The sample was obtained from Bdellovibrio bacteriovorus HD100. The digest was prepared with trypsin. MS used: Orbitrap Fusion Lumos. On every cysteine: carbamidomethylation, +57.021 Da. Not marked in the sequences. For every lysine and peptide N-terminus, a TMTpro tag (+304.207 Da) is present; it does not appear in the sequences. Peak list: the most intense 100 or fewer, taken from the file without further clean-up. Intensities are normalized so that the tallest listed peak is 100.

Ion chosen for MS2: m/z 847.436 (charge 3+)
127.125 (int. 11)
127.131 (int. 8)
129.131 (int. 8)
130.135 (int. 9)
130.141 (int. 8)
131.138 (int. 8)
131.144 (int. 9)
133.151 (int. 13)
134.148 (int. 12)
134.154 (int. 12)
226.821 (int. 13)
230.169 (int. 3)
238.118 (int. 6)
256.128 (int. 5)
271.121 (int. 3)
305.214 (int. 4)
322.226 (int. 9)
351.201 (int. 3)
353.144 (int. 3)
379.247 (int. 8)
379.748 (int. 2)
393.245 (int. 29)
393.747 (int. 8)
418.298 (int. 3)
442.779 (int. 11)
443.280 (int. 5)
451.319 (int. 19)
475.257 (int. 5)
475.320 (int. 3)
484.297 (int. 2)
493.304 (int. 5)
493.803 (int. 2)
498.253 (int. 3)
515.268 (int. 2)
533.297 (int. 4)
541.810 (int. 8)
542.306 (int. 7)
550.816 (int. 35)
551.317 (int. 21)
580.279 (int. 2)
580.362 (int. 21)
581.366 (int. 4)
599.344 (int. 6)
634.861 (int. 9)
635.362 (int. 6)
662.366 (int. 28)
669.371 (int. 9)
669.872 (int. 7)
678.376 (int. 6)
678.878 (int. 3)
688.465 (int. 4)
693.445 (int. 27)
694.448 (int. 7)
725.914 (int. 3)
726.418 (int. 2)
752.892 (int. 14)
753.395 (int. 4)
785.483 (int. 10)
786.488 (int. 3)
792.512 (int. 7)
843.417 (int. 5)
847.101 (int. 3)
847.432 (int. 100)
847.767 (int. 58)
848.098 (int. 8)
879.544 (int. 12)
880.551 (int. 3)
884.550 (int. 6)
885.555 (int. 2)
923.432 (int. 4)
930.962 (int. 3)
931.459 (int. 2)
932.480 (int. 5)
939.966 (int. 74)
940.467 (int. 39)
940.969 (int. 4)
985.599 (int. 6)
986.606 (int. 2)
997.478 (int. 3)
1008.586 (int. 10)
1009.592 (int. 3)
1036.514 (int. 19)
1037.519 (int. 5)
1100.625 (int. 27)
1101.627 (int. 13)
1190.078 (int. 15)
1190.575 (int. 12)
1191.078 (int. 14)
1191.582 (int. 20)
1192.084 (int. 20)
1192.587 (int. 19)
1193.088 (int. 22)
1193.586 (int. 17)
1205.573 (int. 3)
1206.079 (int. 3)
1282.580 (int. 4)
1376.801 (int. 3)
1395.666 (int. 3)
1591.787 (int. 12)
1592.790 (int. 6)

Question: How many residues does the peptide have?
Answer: Residue count: 20.

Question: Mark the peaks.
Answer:
127.125	tag reporter
127.131	tag reporter
129.131	tag reporter
130.135	tag reporter
130.141	tag reporter
131.138	tag reporter
131.144	tag reporter
133.151	tag reporter
134.148	tag reporter
134.154	tag reporter
305.214	tag ion
418.298	b1
475.257	b5(2+)
515.268	b6-NH3(2+)
580.279	y6
662.366	b3
752.892	b10(2+)
753.395	b10(2+)+i
847.432	parent(3+)
847.767	parent(3+)+i
848.098	parent(3+)+2i
923.432	y9
930.962	y17-H2O(2+)
931.459	y17-H2O(2+)+i
932.480	b5-NH3
939.966	y17(2+)
940.467	y17(2+)+i
940.969	y17(2+)+2i
997.478	y18(2+)
1036.514	y10
1037.519	y10+i
1282.580	y12
1395.666	y13
1591.787	y15
1592.790	y15+i

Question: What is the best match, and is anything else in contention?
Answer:
1. IEDMRPVLMDLSQQGFSGGR (near certain, 99%)